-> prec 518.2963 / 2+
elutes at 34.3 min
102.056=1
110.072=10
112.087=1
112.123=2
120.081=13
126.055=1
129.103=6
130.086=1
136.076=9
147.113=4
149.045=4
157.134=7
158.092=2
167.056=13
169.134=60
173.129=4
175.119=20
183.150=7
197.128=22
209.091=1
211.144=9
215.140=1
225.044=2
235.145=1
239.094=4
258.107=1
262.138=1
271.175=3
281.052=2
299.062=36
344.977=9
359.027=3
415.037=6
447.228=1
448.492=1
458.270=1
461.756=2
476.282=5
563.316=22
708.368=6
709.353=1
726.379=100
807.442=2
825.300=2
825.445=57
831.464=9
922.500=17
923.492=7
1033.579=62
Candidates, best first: {"IPVYSSTIR": "99%"}
Mods: none; Molecular formula: C47H78N12O14; Calculated monoisotopic mass: 1034.5760 Da; Precursor error: +1.9 ppm; Explained intensity: 62%; Cleavages seen: 6 of 8; Observed mass: 1034.578 Da
Fragment matches: imm(R-NH3) (112.087) | imm(Y) (136.076) | y1-NH3+ (158.092) | PV-CO internal (169.134) | y1+ (175.119) | a2+ (183.150) | PV internal (197.128) | b2+ (211.144) | TI internal (215.140) | y2-NH3+ (271.175) | y4-H2O+ (458.270) | y8++ (461.756) | y4+ (476.282) | y5+ (563.316) | y6-H2O+ (708.368) | y6-NH3+ (709.353) | y6+ (726.379) | y7-H2O+ (807.442) | y7+ (825.445) | y8+ (922.500)

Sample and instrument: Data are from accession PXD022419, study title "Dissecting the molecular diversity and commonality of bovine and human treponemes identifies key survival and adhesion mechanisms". Recorded for this sample: organism: Treponema pedis; material: cell pellet. Protease: trypsin. The instrument was Q Exactive.